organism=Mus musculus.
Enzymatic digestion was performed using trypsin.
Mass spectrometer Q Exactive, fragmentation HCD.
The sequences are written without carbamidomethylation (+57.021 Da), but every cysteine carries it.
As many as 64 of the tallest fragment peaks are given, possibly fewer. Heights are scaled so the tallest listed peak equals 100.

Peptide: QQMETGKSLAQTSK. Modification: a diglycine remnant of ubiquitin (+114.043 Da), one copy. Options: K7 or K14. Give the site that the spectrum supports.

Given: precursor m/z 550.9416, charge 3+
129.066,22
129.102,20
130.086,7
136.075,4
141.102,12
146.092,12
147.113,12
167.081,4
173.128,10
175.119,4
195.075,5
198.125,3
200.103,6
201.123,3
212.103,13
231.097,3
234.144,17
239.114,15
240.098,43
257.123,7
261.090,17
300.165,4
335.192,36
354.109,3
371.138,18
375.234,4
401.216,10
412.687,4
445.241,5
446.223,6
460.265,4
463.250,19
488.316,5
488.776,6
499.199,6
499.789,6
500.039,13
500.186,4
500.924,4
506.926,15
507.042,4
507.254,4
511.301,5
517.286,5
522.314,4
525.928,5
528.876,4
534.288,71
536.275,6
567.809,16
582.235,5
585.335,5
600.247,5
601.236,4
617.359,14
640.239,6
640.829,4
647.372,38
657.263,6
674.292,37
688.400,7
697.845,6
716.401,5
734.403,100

The answer is K7, corresponding to QQMETGK(gg)SLAQTSK. y5 at 534.288, y6 at 647.372 and y7 at 734.403 can be matched with the modification on K7, but not with it on K14.

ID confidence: confident
Fragment ions: 147.113: y1, 234.144: y2, 335.192: y3, 463.250: y4, 534.288: y5, 647.372: y6, 734.403: y7, 488.776: y8++, 517.286: y9++, 567.809: y10++, 697.845: y12++, 257.123: b2, 129.102: y1-H2O, 130.086: y1-NH3, 445.241: y4-H2O, 446.223: y4-NH3, 239.114: b2-H2O, 240.098: b2-NH3, 371.138: b3-NH3, 499.199: b4-H2O, 600.247: b5-H2O, 657.263: b6-H2O, 173.128: int. SL-CO, 200.103: int. AQ, 201.123: int. SL, 231.097: int. ET, 261.090: int. ME, 300.165: int. GK(gg), 401.216: int. TGK(gg)